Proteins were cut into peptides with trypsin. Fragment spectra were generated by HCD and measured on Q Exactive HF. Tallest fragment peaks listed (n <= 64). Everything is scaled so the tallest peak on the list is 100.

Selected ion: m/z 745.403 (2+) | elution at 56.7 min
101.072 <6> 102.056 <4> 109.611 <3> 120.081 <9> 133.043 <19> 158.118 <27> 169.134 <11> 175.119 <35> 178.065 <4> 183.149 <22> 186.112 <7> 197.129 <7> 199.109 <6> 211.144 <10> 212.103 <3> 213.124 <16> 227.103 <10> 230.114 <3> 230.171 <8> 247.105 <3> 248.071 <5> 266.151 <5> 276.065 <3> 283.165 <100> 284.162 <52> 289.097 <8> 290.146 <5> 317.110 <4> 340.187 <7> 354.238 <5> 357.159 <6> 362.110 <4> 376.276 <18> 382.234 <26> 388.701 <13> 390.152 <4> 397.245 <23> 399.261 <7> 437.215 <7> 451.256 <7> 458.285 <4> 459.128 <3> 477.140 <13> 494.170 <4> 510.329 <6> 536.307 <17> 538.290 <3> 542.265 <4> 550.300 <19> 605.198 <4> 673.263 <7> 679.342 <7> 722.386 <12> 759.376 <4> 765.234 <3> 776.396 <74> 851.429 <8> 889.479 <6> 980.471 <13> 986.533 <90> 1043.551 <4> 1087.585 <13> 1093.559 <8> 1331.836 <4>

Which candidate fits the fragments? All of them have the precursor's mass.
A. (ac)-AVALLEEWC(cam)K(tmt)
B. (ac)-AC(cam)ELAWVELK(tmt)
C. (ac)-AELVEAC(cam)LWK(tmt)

(ac)-AVALLEEWC(cam)K(tmt), option A. Matched b and y ions per candidate: 10 for A, 1 for B and 1 for C.

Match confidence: 0.99
Explained peaks: 284.162 = b3 | 397.245 = b4 | 133.043 = C(cam) immonium | 376.276 = y1 | 536.307 = y2 | 213.124 = b2 | 980.471 = y5 | 722.386 = y3 | 230.171 = tag ion | 1093.559 = y6 | 851.429 = y4 | 510.329 = b5 | 266.151 = b3-H2O | 102.056 = E immonium